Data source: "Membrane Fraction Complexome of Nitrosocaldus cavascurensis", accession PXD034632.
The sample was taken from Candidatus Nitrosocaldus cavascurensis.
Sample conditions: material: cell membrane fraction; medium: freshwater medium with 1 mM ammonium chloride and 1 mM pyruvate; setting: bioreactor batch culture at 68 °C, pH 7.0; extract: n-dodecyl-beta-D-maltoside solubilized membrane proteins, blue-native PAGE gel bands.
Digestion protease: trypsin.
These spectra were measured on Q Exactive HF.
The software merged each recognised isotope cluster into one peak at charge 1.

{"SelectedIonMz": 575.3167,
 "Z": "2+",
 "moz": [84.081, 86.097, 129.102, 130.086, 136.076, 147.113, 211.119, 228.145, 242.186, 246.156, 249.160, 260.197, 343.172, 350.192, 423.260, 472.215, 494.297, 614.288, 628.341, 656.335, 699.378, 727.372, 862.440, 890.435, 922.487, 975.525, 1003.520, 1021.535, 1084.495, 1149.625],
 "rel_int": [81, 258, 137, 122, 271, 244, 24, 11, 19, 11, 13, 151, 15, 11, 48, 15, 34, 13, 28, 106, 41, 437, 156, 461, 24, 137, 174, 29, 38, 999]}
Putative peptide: ARDEAIAYLK (very strong, 99%)
PTMs: none
Chemical formula: C51H84N14O16
Theoretical neutral mass: 1148.6190 Da
Share of listed intensity explained: 97%
Cleavages seen: 7 of 9
Source protein: DUF1512 domain-containing protein (NCAV_1076, A0A2K5ARH6)
Observed mass: 1148.619 Da
Order not shown by the fragments: A1-R2, A5-I6
Matched peaks: 147.11 -> y1; 260.20 -> y2; 423.26 -> y3; 494.30 -> y4; 922.49 -> y8; 228.15 -> b2; 343.17 -> b3; 472.22 -> b4; 656.34 -> b6; 727.37 -> b7; 890.44 -> b8; 1003.52 -> b9; 129.10 -> y1-H2O; 130.09 -> y1-NH3; 242.19 -> y2-H2O; 211.12 -> b2-NH3; 628.34 -> a6; 699.38 -> a7; 862.44 -> a8; 975.53 -> a9; 1149.63 -> precursor; 84.08 -> imm K-NH3; 86.10 -> imm L/I; 136.08 -> imm Y